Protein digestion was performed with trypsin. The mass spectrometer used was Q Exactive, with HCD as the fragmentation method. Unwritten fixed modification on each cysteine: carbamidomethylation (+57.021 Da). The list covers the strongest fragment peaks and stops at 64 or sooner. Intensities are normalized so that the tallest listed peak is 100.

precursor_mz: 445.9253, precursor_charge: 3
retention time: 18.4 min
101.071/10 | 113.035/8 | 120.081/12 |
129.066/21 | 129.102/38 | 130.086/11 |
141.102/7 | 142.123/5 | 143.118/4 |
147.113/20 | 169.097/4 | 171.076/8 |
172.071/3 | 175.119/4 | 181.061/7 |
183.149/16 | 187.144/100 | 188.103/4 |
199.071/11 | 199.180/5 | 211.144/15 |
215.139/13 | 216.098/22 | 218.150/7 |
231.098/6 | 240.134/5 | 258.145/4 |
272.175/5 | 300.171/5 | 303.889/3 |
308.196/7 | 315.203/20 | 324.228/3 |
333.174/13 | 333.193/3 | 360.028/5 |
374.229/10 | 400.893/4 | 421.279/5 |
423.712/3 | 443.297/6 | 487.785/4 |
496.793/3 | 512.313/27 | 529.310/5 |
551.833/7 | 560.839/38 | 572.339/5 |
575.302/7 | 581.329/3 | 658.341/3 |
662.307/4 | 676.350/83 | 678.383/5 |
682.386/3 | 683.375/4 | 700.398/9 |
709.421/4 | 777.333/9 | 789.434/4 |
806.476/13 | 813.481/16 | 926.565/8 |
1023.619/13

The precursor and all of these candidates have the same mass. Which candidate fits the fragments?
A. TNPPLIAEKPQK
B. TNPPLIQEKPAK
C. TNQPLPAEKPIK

Selected: B, TNPPLIQEKPAK. b and y ions matched: 8 for A, 12 for B and 3 for C.

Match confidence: high
Fragment annotation:
147.113	y1 +K
218.150	y2 +A
315.203	y3 +P
443.297	y4 +K
572.339	y5 +E
700.398	y6 +Q
813.481	y7 +I
926.565	y8 +L
1023.619	y9 +P
512.313	y9^2
560.839	y10^2 +P
374.229	y10^3
216.098	b2 +TN
129.102	y1-H2O
130.086	y1-NH3
682.386	y6-H2O
683.375	y6-NH3
551.833	y10-H2O^2
199.071	b2-NH3
188.103	a2
308.196	int PPL
324.228	int PLI
421.279	int PPLI
581.329	int PLIQE
678.383	int PPLIQE
709.421	int PLIQEK
101.071	Q immonium